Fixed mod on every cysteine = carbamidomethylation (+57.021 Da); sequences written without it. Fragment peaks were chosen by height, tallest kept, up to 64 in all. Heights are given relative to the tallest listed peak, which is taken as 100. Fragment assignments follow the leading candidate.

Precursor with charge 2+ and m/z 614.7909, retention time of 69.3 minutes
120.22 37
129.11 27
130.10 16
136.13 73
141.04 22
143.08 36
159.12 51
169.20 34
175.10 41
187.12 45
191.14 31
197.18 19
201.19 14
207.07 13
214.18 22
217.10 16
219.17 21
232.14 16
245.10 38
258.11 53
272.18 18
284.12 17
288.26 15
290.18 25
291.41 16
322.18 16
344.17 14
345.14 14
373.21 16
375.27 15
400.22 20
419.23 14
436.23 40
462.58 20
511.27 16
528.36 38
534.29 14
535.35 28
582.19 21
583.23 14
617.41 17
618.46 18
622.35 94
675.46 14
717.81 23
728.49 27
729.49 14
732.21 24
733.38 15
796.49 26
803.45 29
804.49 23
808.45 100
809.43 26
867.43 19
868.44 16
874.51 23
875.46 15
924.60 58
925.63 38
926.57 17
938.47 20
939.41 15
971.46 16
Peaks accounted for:
mz,ion
175.10,y1
322.18,y2
436.23,y4
535.35,y5
622.35,y6
808.45,y7
971.46,y8
187.12,b2
258.11,b3
419.23,y4-NH3
120.22,imm. F
136.13,imm. Y
809.43,y7 M+1
Candidate sequences: {"ADAYWSVGGFR": "99%"}
Backbone bonds with an ion: 8 of 10
Source protein: 4,4'-diaponeurosporenoate glycosyltransferase (MSMEG_1097, A0QRF4)
Species: Mycolicibacterium smegmatis
Stretches of unproven order: A1-D2

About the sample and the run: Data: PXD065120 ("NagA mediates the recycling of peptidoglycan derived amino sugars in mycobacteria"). The material is from Mycolicibacterium smegmatis. The sample: material: whole cells; medium: Middlebrook 7H9; time: mid-exponential phase (OD600 0.8); genotype: wild type. Enzymatic digestion was performed using trypsin. Instrument of acquisition: Orbitrap Fusion. Expect fragment mass errors of up to 0.5 m/z.